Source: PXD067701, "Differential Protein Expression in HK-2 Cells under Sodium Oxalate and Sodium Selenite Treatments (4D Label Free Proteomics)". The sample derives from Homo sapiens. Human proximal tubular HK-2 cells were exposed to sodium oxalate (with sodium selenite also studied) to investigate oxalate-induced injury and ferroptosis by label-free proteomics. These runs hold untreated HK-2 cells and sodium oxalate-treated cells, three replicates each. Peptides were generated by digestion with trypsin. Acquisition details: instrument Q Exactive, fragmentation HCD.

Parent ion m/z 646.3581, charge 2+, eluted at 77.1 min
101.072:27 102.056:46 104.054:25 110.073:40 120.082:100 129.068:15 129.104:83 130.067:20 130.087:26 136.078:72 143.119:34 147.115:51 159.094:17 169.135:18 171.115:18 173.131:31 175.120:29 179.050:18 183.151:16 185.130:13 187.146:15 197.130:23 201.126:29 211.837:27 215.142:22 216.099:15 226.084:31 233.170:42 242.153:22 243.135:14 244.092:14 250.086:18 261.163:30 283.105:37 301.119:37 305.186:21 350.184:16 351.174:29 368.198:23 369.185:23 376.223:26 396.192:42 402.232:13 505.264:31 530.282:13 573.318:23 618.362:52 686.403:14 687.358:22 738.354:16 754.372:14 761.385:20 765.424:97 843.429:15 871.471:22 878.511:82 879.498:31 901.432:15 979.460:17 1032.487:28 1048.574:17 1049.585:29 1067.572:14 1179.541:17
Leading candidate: ENGLLFLEASAK (almost certain)
Mods: none; Precursor mass error: +15.2 ppm; Intensity explained: 45%; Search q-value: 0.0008; Protein: Ras-related protein Rab-14 (RAB14, P61106); Residues: 145-156; Cleavage: one end was not made by the enzyme
Marked peaks: 120.082 is F immonium | 765.424 is y7 | 129.104 is y1-H2O | 878.511 is y8 | 618.362 is y6 | 147.115 is y1 | 102.056 is a1 | 396.192 is b4-H2O | 301.119 is b3 | 283.105 is b3-H2O | 226.084 is b2-H2O | 505.264 is y5 | 201.126 is y2-NH3 | 130.087 is y1-NH3 | 376.223 is y4 | 573.318 is y11-NH3++ | 305.186 is y3 | 216.099 is a2 | 244.092 is b2